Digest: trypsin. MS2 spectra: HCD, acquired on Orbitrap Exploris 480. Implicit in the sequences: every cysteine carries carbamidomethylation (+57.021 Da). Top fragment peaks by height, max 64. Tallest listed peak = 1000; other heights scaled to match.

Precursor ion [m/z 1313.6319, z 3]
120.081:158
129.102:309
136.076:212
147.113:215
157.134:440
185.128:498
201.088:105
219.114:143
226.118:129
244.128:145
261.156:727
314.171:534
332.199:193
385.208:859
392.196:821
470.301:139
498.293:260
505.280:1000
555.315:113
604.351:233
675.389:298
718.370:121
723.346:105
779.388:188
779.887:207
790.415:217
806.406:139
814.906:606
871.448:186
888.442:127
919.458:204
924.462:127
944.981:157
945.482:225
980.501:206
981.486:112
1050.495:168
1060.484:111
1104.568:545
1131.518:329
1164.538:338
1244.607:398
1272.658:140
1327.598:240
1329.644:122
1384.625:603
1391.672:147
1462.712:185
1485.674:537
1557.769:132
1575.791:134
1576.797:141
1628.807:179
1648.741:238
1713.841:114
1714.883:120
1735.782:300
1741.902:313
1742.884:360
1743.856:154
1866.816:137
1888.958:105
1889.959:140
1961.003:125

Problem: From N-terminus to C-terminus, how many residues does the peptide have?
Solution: Length: 36 residues.

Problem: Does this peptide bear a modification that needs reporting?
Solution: Nope.

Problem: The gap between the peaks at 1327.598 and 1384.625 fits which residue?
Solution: The interval measures 57.027 and matches glycine (G), residue mass 57.021.

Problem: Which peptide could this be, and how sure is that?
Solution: ALEAIGYTERPAGNNAIFALMSYTGYNMEDAVIMNK
Certainty: 0.99
Alternative assignments: n/a

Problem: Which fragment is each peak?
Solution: y4 505.280, b4 385.208, y3 392.196, y2 261.156, b16(2+) 814.906, y12 1384.625, b10 1104.568, y13 1485.674, b3 314.171, b2 185.128, a2 157.134, y10 1164.538, b17 1741.902, y1-18 129.102, y15 1735.782, y6 675.389, b5 498.293, y11 1327.598, y14 1648.741, y5 604.351, b18(2+) M+1 945.482, y7 790.415, y1 147.113, imm. Y 136.076, b15(2+) M+1 779.887, b19(2+) 980.501, y8 919.458, int(AIF) 332.199, b15(2+) 779.388, b17(2+) 871.448, b16 1628.807, y9 1050.495, imm. F 120.081, b18(2+) 944.981, y2-17 244.128, int(FA) 219.114, b12 1272.658, b18 M+1 1889.959, a5 470.301, y16 1866.816, b15 1557.769, int(PAG) 226.118, b6 555.315, b18 1888.958, int(EA) 201.088

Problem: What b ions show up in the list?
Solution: b2, b3, b4, b5, b6, b10, b12, b15, b16, b17, b18 and b19.

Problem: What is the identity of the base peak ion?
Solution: The m/z 505.280 peak is y4, meaning the last 4 residues (IMNK), charge 1+.

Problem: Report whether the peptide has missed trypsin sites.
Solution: Missed cleavages: none.